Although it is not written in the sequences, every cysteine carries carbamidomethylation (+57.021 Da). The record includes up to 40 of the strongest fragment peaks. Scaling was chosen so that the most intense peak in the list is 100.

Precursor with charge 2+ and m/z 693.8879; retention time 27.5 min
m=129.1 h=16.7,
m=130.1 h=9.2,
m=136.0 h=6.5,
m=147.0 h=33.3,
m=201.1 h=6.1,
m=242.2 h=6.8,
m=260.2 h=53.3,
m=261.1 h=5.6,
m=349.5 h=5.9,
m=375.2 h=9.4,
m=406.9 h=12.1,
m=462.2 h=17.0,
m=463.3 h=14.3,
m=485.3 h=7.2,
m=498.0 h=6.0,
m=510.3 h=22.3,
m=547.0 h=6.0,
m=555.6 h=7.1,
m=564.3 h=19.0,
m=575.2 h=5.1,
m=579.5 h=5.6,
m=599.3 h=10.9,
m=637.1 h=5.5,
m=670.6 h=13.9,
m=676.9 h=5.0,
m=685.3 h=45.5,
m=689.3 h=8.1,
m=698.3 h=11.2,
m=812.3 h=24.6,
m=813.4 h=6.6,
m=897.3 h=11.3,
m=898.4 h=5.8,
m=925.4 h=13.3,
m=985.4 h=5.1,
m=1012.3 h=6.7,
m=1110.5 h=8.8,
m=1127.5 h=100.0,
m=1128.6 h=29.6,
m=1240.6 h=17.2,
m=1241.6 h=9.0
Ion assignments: 129.1 a1 or y1-H2O, 147.0 y1, 242.2 y2-H2O, 260.2 y2, 375.2 y3, 406.9 b8^2, 462.2 y4, 485.3 b5, 564.3 b11^2, 575.2 y5, 599.3 b6, 685.3 precursor-H2O^2, 689.3 y6, 698.3 b7, 812.3 b8, 813.4 b8+i, 925.4 b9, 1110.5 b11-NH3, 1127.5 b11, 1128.6 b11+i, 1240.6 b12, 1241.6 b12+i
Best match: RATGVNVNISDLK
How sure: 99%
Modified residues: none; Monoisotopic mass: 1385.7627 Da; Explained intensity: 76%; Cleavages seen: 8 of 12; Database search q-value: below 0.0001; Protein: Lysophospholipase D GDPD1 (GDPD1, Q8N9F7); Residues: 93-105; Measured neutral mass: 1385.761 Da; Order taken from the database: R1-V5

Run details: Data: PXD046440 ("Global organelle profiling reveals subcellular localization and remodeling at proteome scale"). Species in the dataset: Homo sapiens and Human coronavirus OC43. Conditions of this sample: strain: HEK293; material: cells. Protease used: trypsin. Fragmentation by HCD; spectra measured on Orbitrap Fusion Lumos. Fragments were measured at unit resolution, so match them within 0.5 m/z.